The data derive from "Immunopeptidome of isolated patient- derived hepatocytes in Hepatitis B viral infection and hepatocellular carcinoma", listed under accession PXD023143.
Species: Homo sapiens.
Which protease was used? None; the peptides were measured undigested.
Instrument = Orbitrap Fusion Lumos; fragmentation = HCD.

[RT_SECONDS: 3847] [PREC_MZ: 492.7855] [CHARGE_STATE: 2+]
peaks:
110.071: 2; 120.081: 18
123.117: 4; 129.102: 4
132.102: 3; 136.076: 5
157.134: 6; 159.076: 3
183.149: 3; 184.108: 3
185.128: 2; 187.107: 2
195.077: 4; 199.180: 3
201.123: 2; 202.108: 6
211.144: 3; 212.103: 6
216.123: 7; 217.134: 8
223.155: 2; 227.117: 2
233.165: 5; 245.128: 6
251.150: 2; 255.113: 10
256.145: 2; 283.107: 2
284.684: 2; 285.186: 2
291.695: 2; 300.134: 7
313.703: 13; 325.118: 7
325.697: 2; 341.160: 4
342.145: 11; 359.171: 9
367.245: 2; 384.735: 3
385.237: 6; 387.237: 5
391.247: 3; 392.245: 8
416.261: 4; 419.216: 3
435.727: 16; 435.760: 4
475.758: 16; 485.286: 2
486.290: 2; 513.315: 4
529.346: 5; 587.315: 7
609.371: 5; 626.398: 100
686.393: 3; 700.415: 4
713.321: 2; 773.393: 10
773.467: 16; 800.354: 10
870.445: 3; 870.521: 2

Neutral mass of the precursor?
The neutral mass is 983.556 Da, from (m/z − 1.00728) × 2.

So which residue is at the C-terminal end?
The residue is leucine or isoleucine (L/I).

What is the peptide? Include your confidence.
NPFPLRQI
ID confidence: 99%

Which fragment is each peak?
626.398	y(5)
120.081	immonium F
773.467	y(6)
313.703	y(5)++
342.145	b(3)-NH3
359.171	b(3)
217.134	PF-CO internal
212.103	b(2)
245.128	PF internal
529.346	y(4)
387.237	y(6)++
609.371	y(5)-NH3
416.261	y(3)
195.077	b(2)-NH3
435.760	y(7)++
341.160	b(3)-H2O
184.108	a(2)
183.149	PL-CO internal
132.102	y(1)
211.144	PL internal
367.245	PLR internal
870.521	y(7)

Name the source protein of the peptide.
TBC1 domain family member 2B (TBC1D2B, Q9UPU7), residues 910 to 917.

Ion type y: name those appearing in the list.
y1, y3, y4, y5, y6 and y7.